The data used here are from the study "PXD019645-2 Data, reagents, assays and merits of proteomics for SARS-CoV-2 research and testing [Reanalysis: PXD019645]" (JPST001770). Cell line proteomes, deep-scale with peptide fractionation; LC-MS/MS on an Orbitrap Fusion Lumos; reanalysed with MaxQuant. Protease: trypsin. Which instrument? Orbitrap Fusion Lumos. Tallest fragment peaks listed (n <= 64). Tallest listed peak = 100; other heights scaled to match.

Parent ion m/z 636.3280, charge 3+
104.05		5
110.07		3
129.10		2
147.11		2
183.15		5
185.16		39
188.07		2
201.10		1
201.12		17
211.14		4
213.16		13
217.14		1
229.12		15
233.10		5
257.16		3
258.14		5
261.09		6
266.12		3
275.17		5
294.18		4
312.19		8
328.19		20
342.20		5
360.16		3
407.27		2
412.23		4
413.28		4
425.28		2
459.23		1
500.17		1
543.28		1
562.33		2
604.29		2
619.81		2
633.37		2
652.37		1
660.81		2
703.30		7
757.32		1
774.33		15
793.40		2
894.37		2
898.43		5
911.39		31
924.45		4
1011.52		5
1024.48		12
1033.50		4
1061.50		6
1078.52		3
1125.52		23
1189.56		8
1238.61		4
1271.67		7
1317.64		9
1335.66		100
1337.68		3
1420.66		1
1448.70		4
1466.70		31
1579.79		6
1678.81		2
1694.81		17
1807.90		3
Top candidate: VLDIMPLTLHAC(+57.02)MHQK
Confidence: 0.99
Mods: carbamidomethylation on C12 | Calculated monoisotopic mass: 1905.9627 Da | Precursor error: -0.3 ppm | Explained intensity: 84% | Bonds covered: 14 of 15 | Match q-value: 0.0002 | Residues the ladder does not order: C12-M13
Marked peaks:
* 104.05 = immonium M
* 110.07 = immonium H
* 129.10 = y1-H2O+
* 147.11 = y1+
* 183.15 = internal PL-CO
* 185.16 = a2+
* 201.12 = internal LD-CO
* 211.14 = internal PL
* 213.16 = b2+
* 229.12 = internal LD
* 257.16 = y2-H2O+
* 258.14 = y2-NH3+
* 266.12 = internal HQ
* 275.17 = y2+
* 294.18 = internal PLT-H2O
* 312.19 = internal PLT
* 328.19 = b3+
* 342.20 = internal LDI
* 360.16 = internal DIM
* 412.23 = y3+
* 425.28 = internal PLTL
* 500.17 = internal HAC(+57.02)M
* 562.33 = internal PLTLH
* 619.81 = y10++
* 633.37 = internal PLTLHA
* 703.30 = y5+
* 774.33 = y6+
* 894.37 = y7-NH3+
* 911.39 = y7+
* 1024.48 = y8+
* 1125.52 = y9+
* 1238.61 = y10+
* 1317.64 = y11-H2O+
* 1335.66 = y11+
* 1448.70 = y12-H2O+
* 1466.70 = y12+
* 1579.79 = y13+
* 1694.81 = y14+
* 1807.90 = y15+